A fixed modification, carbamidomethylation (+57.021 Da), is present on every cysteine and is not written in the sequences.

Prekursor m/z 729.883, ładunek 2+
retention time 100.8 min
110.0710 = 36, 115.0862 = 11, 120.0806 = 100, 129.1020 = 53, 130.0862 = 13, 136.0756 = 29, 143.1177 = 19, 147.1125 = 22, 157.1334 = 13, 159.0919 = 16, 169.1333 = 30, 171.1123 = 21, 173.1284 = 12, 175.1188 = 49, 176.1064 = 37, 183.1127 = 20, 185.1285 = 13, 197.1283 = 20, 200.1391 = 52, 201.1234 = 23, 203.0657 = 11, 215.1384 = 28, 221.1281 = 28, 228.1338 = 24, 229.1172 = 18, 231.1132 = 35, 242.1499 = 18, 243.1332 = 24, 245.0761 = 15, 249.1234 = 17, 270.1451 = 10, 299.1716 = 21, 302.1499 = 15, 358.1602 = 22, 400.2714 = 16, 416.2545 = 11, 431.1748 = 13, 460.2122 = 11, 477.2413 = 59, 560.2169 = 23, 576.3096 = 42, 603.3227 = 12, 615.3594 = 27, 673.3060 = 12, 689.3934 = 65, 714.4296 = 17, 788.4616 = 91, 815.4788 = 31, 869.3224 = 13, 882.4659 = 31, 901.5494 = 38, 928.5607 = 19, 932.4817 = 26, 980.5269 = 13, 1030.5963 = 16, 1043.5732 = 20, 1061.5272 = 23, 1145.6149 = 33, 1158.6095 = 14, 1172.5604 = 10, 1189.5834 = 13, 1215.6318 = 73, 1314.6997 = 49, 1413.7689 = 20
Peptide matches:
#1 LGVQETEVEIWR (confidence 90%)
Modified residues: none | Elemental formula: C65H103N17O21 | Calculated mass: 1457.7514 Da | Matched intensity: 11% | Cleavages seen: 6 of 11 | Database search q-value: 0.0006 | Source protein: EH domain-binding protein 1-like protein 1 (Ehbp1l1, Q99MS7) | Protein's organism: Mus musculus | Neutral mass: 1457.751 Da | Residues the ladder does not order: L1-G2, T6-V8, E9-W11
Assignments: 175.1188 is y1 +R; 603.3227 is y4 +EIW; 932.4817 is y7 +TEV; 1061.5272 is y8 +E; 1189.5834 is y9 +Q; 171.1123 is b2 +LG; 1172.5604 is y9-NH3; 143.1177 is a2; 159.0919 is imm(W)

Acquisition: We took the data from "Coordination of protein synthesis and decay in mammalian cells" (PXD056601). In terms of species, the sample is from Mus musculus. Enzymatic digestion was performed using trypsin. Acquired on Orbitrap Exploris 480 with HCD.